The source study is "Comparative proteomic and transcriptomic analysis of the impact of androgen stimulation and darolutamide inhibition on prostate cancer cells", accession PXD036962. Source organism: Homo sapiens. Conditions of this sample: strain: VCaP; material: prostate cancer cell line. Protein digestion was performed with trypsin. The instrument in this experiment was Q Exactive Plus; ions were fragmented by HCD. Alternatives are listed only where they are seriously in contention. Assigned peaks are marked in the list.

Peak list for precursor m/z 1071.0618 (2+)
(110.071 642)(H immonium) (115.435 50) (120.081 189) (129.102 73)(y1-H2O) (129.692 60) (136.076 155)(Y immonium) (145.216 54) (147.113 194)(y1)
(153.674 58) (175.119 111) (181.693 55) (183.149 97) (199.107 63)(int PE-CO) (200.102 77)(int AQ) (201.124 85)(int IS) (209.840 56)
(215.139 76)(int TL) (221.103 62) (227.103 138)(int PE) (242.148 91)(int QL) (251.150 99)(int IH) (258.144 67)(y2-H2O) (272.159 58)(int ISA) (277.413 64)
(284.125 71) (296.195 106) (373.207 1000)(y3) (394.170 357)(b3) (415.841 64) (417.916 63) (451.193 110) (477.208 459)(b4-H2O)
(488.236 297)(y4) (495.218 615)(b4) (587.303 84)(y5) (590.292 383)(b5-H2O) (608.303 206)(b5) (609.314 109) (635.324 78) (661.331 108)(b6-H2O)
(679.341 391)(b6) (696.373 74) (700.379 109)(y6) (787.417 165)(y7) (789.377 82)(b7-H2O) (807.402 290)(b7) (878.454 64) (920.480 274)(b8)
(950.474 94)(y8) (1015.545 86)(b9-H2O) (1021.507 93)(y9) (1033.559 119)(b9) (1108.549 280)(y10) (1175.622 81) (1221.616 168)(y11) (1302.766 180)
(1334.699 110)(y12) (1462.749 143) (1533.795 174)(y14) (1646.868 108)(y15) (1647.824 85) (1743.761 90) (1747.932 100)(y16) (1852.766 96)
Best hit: [Formyl]-DIHTLAQLISAYSLVDPEK
ID confidence: 0.90
Monoisotopic mass: 2140.1052 Da; Precursor error: +1.8 ppm; Matched intensity: 78%; Protein match: Signal recognition particle subunit SRP72 (SRP72, O76094); Location: 480-498; Order not shown by the fragments: D1-H3, P17-E18